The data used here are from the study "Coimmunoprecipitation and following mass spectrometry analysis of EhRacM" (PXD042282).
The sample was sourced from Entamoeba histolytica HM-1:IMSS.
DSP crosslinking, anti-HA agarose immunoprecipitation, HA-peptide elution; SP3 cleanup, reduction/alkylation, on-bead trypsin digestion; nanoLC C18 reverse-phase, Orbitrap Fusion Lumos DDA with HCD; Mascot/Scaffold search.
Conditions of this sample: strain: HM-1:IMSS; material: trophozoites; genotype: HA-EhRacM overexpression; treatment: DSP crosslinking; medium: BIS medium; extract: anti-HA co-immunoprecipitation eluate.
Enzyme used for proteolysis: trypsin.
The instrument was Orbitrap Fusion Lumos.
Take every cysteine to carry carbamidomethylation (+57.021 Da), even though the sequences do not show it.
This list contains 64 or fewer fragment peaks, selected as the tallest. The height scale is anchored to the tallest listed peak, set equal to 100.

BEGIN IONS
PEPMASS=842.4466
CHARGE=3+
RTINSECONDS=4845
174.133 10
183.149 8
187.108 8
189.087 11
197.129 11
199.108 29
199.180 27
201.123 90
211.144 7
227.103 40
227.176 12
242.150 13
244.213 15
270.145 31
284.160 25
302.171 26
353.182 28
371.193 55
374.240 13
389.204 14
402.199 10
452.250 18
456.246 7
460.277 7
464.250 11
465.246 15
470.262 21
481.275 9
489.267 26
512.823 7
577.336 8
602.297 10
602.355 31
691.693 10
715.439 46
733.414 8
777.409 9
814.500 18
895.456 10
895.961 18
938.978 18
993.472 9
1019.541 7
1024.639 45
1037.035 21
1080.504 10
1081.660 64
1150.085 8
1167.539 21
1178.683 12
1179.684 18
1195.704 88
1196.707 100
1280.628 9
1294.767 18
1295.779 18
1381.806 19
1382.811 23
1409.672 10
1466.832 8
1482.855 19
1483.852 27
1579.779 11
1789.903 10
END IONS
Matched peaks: a2+ (199.18) | y19++ (1037.04) | y10+ (1167.54) | y17++ (938.98) | y16++ 13C (895.96) | y4+ (465.25) | b2+ (227.18) | y14+ (1579.78) | y12+ (1409.67) | y16++ (895.46) | y9+ (1080.50) | y16+ (1789.90) | y5+ (602.30) | y8+ (993.47) | y11+ (1280.63) | y21++ (1150.09)
Sequence: ILPEPVSPIGLELSSYDIHGFNK
Assignment confidence: fairly high
PTMs: none
Monoisotopic mass: 2524.3213 Da
Precursor mass error: -1.3 ppm
Bonds covered: 12 of 22
Protein: serine C-palmitoyltransferase (EHI_152280, C4LSR6)
Organism: Entamoeba histolytica
Order not shown by the fragments: P3-E4, P5-V6, P8-I9, G10-L11, Y16-I18, G20-K23
Probable co-eluting peptide: TVTSVNGPLVILDNIK (2+, m/z 841.99): b2+ (201.12) | b3+ (302.17) | y3+ (374.24) | b4+ (389.20) | y4+ (489.27) | y6+ (715.44) | y7+ (814.50) | y9+ (1024.64) | y10+ (1081.66) | y11+ (1195.70) | y12+ (1294.77) | y13+ (1381.81) | y14+ (1482.86)